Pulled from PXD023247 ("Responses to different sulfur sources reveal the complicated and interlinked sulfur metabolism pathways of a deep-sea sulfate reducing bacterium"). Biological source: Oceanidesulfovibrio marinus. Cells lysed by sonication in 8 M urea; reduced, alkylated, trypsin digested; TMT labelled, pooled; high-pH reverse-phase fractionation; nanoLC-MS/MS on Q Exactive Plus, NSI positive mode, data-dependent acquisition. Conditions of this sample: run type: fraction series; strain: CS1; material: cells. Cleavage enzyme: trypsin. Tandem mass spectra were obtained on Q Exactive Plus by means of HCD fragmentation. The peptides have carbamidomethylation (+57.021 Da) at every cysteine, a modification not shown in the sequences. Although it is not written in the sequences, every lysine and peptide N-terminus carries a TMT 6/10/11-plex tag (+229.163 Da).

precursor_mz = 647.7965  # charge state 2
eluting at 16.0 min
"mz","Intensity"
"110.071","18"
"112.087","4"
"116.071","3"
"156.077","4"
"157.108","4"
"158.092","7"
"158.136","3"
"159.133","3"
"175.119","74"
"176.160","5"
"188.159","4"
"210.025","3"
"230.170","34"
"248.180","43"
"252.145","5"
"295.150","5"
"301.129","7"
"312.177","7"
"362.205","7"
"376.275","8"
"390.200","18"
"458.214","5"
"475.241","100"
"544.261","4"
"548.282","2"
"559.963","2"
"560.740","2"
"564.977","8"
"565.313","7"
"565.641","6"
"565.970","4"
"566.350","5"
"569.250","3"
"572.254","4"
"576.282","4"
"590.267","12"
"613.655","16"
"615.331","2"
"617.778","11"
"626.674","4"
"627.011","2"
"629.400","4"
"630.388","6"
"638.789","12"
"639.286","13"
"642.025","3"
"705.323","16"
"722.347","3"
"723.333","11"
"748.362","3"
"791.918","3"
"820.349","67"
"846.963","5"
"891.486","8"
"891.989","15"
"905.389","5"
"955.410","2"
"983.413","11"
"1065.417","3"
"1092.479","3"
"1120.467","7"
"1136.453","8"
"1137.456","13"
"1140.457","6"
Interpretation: CWEN[Deamidated]YHR
Match confidence: 99%
Not ruled out: n/a
PTMs: deamidation on N4
Molecular formula: C54[13C]4H80N15[15N]O16S
Monoisotopic mass: 1293.5763 Da
Share of listed intensity explained: 65%
From protein: Adenylyl-sulfate reductase subunit alpha (DQK91_00230, A0A6P1ZPA3)
Taxon: Oceanidesulfovibrio marinus
Precursor neutral mass: 1293.578 Da
Peaks accounted for: 475.241 -> y3+ | 175.119 -> y1+ | 820.349 -> b4+ | 230.170 -> cleaved tag | 390.200 -> b1+ | 110.071 -> imm(H) | 705.323 -> b3+ | 639.286 -> precursor-NH3++ | 638.789 -> precursor-H2O++ | 590.267 -> y4+ | 983.413 -> b5+ | 1120.467 -> b6+ | 312.177 -> y2+ | 301.129 -> int(YH) | 362.205 -> a1+ | 158.092 -> y1-NH3+ | 458.214 -> y3-NH3+ | 905.389 -> y6+ | 295.150 -> y2-NH3+ | 576.282 -> b2+ | 112.087 -> imm(R-NH3) | 157.108 -> y1-H2O+ | 572.254 -> y4-H2O+ | 1092.479 -> a6+ | 548.282 -> a2+ | 560.740 -> b6++